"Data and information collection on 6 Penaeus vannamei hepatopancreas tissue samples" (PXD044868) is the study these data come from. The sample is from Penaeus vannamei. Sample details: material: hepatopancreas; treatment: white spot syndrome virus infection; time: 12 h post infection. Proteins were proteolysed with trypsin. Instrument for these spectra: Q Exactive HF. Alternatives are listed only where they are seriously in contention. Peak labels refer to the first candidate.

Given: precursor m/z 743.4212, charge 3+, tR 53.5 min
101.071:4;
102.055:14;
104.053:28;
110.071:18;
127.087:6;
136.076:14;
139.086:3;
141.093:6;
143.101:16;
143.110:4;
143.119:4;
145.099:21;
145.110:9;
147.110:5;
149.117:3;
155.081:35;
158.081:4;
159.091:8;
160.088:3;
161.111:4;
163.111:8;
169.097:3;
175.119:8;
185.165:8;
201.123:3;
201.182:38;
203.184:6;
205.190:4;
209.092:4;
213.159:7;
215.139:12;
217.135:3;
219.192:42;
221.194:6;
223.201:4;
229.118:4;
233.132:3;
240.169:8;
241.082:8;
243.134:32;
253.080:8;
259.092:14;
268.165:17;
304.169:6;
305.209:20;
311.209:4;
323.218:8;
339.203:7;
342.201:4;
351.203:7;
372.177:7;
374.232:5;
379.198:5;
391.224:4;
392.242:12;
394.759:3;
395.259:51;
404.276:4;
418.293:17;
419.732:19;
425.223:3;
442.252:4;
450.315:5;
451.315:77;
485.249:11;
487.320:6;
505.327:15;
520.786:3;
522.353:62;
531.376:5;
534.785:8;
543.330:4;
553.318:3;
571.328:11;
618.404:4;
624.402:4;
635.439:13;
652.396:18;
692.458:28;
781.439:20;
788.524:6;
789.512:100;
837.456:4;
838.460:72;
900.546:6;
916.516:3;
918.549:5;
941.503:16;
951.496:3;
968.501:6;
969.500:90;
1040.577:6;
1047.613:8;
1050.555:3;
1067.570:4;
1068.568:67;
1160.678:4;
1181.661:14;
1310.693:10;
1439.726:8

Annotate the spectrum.
451.315 = y1 +K(itraq8), 522.353 = y2 +A, 635.439 = y3 +L, 692.458 = y4 +G, 789.512 = y5 +P, 395.259 = y5++, 918.549 = y6 +E, 1160.678 = y8 +LE, 392.242 = b1 +(itraq8)-S, 505.327 = b2 +L, 652.396 = b3 +F, 781.439 = b4 +E, 838.460 = b5 +G, 969.500 = b6 +M, 1068.568 = b7 +V, 1181.661 = b8 +L, 1310.693 = b9 +E, 1439.726 = b10 +E, 618.404 = y3-NH3, 900.546 = y6-H2O, 487.320 = b2-H2O, 951.496 = b6-H2O, 1050.555 = b7-H2O, 624.402 = a3, 941.503 = a6, 1040.577 = a7, 127.087 = internal PG-CO, 155.081 = internal PG, 185.165 = internal VL-CO, 213.159 = internal VL, 215.139 = internal LE-CO, 241.082 = internal EE-H2O, 243.134 = internal LE, 259.092 = internal EE, 268.165 = internal PGL, 339.203 = internal PGLA, 342.201 = internal VLE, 372.177 = internal LEE, 102.055 = E immonium, 104.053 = M immonium, 305.209 = cleaved tag

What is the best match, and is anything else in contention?
(itraq8)-SLFEGMVLEEPGLAK(itraq8)
Confidence: 0.99
Also possible: -